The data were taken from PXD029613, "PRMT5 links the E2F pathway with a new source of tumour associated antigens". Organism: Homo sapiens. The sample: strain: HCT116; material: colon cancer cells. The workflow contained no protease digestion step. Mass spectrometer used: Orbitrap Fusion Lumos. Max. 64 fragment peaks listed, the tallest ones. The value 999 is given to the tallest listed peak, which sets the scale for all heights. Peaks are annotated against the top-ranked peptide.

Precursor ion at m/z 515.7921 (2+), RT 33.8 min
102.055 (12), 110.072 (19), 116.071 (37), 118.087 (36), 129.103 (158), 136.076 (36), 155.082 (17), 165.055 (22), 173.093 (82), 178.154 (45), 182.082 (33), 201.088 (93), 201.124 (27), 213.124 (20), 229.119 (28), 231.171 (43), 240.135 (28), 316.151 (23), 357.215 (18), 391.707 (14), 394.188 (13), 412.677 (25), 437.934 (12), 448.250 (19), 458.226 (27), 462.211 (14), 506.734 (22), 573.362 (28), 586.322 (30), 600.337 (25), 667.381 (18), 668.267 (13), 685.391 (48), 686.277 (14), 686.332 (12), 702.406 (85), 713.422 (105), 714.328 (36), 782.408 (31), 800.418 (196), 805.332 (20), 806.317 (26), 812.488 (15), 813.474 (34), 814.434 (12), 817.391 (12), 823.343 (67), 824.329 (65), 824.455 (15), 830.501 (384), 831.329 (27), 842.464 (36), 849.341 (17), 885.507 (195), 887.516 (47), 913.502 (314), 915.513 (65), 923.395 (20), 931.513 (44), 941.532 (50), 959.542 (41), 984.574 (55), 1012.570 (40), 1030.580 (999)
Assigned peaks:
1030.580: precursor
830.501: y_7
913.502: b_8
800.418: b_7
885.507: a_8
201.088: b_2
702.406: y_6
173.093: a_2
941.532: y_8-18
685.391: b_6
231.171: y_2
959.542: y_8
118.087: y_1
813.474: y_7-17
782.408: b_7-18
586.322: b_5
573.362: y_5
458.226: b_4
448.250: b_8-18^2
357.215: int. EKV
667.381: b_6-18
812.488: y_7-18
391.707: b_7-18^2
102.055: immonium E
Possible identities:
* AEKEKVDLV (0.99)
Molecular formula: C45H79N11O16
Matched intensity: 68%
Cleavages seen: 8 of 8
Protein match: Electron transfer flavoprotein subunit beta (ETFB, P38117)
Species: Homo sapiens
Precursor neutral mass: 1029.570 Da